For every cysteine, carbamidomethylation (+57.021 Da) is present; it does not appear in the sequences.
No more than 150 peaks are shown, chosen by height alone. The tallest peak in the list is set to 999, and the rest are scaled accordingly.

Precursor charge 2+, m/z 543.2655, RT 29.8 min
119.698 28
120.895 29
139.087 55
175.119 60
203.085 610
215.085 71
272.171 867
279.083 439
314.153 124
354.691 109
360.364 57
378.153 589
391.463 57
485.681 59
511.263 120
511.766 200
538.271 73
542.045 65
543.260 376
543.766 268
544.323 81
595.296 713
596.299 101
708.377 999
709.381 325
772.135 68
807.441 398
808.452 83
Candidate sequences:
- M[Oxidation]MVLGHEPR - likely, 65%
- MM[Oxidation]VLGHEPR - long shot, 35%
The fragments leave the site open.
Protein's organism: Homo sapiens | Neutral mass: 1084.516 Da
Peaks accounted for for the first candidate: 175.12 is y(1) | 272.17 is y(2) | 538.27 is y(4) | 595.30 is y(5) | 708.38 is y(6) | 354.69 is y(6)++ | 807.44 is y(7) | 279.08 is b(2) | 378.15 is b(3) | 215.09 is b(2)-CH4SO | 314.15 is b(3)-CH4SO | 511.26 is parent-CH4SO++ | 596.30 is y(5) iso1 | 709.38 is y(6) iso1

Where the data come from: The origin of the sample is Homo sapiens. Peptides were fragmented with HCD.